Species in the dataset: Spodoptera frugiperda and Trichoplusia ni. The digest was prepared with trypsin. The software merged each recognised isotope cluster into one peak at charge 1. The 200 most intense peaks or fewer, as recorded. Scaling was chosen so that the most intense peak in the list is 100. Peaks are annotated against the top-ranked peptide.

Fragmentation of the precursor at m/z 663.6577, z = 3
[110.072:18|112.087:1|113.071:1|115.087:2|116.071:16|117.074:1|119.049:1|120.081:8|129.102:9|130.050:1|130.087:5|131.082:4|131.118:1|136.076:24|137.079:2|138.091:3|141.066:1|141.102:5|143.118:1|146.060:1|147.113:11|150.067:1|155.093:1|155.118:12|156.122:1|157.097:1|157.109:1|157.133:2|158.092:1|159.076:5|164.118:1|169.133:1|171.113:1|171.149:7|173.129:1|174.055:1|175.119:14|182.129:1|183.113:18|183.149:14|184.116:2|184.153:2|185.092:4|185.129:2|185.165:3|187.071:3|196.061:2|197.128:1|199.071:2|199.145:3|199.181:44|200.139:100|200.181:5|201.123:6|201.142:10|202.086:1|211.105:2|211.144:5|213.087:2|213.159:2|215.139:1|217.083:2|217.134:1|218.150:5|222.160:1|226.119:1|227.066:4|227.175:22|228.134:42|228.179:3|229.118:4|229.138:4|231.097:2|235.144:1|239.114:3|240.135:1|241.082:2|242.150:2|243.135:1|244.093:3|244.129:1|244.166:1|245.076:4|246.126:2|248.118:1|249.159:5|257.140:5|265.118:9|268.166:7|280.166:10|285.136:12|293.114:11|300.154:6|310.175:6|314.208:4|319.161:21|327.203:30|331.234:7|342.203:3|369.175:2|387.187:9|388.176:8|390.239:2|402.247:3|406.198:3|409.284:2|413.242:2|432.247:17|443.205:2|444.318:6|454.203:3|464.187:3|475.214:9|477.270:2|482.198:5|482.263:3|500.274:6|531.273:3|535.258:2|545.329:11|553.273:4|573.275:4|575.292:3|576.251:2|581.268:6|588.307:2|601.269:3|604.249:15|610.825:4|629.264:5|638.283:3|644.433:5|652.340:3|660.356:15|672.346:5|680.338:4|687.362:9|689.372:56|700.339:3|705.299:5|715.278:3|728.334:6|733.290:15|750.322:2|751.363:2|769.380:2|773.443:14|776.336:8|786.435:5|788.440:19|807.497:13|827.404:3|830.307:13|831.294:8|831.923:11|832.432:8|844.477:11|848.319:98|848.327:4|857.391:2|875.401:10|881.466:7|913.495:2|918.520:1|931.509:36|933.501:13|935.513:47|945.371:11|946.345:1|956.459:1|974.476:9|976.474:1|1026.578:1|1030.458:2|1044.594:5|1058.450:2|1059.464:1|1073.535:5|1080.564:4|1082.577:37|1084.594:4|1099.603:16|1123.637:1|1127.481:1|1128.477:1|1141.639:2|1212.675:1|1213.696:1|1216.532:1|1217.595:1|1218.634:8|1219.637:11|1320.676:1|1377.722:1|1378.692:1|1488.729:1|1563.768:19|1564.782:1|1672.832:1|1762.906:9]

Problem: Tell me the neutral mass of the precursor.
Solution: Take the m/z, subtract 1.00728, multiply what remains by 3, and you get 1987.951 Da.

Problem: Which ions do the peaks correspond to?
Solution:
* 112.087 = Imm-R-17
* 129.102 = y1-18
* 130.087 = y1-17
* 147.113 = y1
* 244.129 = y2-18
* 300.154 = internal-ALD
* 319.161 = y3
* 342.203 = internal-LDI
* 387.187 = internal-SALD
* 388.176 = b3
* 413.242 = internal-ALDI
* 432.247 = y4
* 464.187 = b8-18^2
* 545.329 = y5
* 576.251 = a5
* 604.249 = b5
* 660.356 = y6
* 705.299 = a6
* 715.278 = b6-18
* 733.290 = b6
* 773.443 = y7
* 830.307 = b7-18
* 831.294 = b7-17
* 844.477 = y8
* 848.319 = b7
* 913.495 = y9-18
* 931.509 = y9
* 945.371 = b8
* 1026.578 = y10-18
* 1030.458 = a9
* 1044.594 = y10
* 1058.450 = b9
* 1123.637 = y11-18
* 1127.481 = b10-18
* 1128.477 = b10-18 13C
* 1141.639 = y11
* 1216.532 = b11

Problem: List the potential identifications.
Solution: RAC[Carbamidomethyl]SEEDPLSALDILGDK
ID confidence: very high

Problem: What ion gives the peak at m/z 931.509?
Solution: Identity of m/z 931.509: y9 - the last 9 residues (SALDILGDK), charge 1+.

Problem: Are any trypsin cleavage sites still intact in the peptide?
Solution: The missed-cleavage count is 1, with no cut after R1.

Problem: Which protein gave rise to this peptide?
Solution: RNA helicase (LOC118275766, A0A9R0DQG3, Spodoptera frugiperda), residues 674 to 691 (other genes whose proteins hold it: 1).

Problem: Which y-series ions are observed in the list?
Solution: y1, y3, y4, y5, y6, y7, y8, y9, y10 and y11.